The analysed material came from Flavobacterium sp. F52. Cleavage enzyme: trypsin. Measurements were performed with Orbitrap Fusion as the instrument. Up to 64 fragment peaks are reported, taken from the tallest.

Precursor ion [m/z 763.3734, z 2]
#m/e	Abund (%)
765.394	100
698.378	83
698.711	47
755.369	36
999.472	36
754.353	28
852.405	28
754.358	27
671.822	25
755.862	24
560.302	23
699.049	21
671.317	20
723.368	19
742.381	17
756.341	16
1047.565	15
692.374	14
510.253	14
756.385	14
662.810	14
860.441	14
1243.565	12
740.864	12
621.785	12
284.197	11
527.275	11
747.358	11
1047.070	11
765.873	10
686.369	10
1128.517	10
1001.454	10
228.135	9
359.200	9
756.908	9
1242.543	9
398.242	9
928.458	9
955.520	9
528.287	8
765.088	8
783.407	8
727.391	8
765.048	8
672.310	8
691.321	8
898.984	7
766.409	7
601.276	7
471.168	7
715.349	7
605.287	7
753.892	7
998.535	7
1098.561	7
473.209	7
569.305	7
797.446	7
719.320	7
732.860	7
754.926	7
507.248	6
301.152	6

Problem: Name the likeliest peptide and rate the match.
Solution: ALVNEFEYEGNIK
Probability correct: 0.99
Other candidates: n/a

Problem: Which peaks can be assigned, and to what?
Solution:
y8 999.472
y7 852.405
y11(2+) 13C 671.822
y5 560.302
y11(2+) 671.317
y6 723.368
b5-17 510.253
y11-17(2+) 662.810
y10(2+) 621.785
b3 284.197
b5 527.275
y9 1128.517
y10 1242.543
b4 398.242

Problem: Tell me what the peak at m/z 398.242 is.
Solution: At m/z 398.242: b4, corresponding to the first 4 residues (ALVN), charge 1+.

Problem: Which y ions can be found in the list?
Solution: y5, y6, y7, y8, y9, y10 and y11.

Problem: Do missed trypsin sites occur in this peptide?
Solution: No missed sites.

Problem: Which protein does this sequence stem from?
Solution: Probable ATP-binding protein YbiT (yheS_1, A0AAC9CY64, Flavobacterium anhuiense), residues 372 to 384 (other genes whose proteins hold it: 2).